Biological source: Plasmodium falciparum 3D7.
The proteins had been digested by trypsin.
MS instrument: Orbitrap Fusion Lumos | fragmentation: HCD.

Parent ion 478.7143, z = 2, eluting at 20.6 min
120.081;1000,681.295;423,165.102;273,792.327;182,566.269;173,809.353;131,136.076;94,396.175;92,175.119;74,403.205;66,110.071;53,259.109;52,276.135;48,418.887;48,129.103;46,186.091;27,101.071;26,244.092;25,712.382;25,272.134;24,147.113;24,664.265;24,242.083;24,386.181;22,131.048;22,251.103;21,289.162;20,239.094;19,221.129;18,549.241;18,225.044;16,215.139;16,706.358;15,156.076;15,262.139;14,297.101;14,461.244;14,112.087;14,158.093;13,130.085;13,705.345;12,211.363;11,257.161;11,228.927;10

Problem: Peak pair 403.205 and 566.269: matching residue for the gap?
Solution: That is a gap of 163.064, so it matches tyrosine (Y) (residue mass 163.063).

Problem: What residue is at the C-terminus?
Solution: Arginine [R].

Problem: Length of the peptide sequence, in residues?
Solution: Peptide length = 7 residues.

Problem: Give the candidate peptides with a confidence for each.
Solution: FQDYNNR
Confidence: very strong, 99%
Other contenders: none close

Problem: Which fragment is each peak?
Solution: imm(Q) 101.071, imm(R-NH3) 112.087, imm(F) 120.081, imm(Y) 136.076, y1-NH3 158.093, y1 175.119, internal-QD 244.092, b2-NH3 259.109, y2-NH3 272.134, b2 276.135, y2 289.162, y3-NH3 386.181, y6-H2O++ 396.175, y3 403.205, y4-NH3 549.241, y4 566.269, y5-NH3 664.265, y5 681.295, y6-NH3 792.327, y6 809.353

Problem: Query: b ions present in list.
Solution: b2.

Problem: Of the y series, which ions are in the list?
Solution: y1, y2, y3, y4, y5 and y6.

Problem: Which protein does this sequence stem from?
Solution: Uncharacterized protein (PF3D7_1348600, A0A5K1K8Z2), residues 178 to 184.

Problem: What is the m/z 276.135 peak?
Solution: At m/z 276.135: b2, corresponding to the first 2 residues (FQ), charge 1+.